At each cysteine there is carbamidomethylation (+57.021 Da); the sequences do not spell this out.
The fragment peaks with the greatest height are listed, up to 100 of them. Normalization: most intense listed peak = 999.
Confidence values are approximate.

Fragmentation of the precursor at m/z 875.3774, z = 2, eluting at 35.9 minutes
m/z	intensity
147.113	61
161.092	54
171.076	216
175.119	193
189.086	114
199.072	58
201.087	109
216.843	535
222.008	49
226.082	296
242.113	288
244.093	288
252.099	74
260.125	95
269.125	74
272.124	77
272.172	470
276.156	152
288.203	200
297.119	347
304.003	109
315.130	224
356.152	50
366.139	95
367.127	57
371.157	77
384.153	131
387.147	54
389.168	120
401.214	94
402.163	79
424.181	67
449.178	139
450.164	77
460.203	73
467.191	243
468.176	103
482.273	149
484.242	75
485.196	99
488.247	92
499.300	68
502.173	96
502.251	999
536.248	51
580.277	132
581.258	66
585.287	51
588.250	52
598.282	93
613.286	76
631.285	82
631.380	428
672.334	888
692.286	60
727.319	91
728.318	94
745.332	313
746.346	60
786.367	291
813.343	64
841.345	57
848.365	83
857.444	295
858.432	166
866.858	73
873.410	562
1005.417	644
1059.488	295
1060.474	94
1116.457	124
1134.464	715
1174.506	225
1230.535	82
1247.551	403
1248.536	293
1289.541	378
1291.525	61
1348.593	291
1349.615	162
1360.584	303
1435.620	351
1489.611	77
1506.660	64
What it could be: {"ENASTLEMENEPEEK": "99%"}
Mods: none | Formula: C70H112N18O32S | Monoisotopic mass: 1748.7411 Da | Mass error: -0.5 ppm | Bonds covered: 11 of 14 | Species: Bos taurus | Order not fixed by the main ion series: E1-N2, M8-E9, P12-E13
What each peak is: 502.251 y4, 1134.464 y9, 1005.417 b9, 1247.551 y10, 1435.620 y12, 297.119 b3-H2O, 745.332 b7, 226.082 b2-H2O, 1348.593 y11, 242.113 internal AST-H2O, 244.093 b2, 315.130 b3, 276.156 y2, 384.153 b4-H2O, 1116.457 y9-H2O, 485.196 b5-H2O, 260.125 internal AST, 728.318 b7-NH3, 598.282 b6-H2O, 727.319 b7-H2O, 631.285 y5, 1230.535 y10-NH3, 402.163 b4, 613.286 y5-H2O, 484.242 y4-H2O, 866.858 p-NH3^2, 1506.660 y13, 147.113 y1

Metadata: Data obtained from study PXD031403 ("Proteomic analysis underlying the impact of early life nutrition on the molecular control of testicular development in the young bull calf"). Organism(s): Bos taurus. Sample details: material: testes parenchyma. Enzyme used for proteolysis: trypsin. The peptide ions were fragmented by HCD; the mass spectrometer was Q Exactive.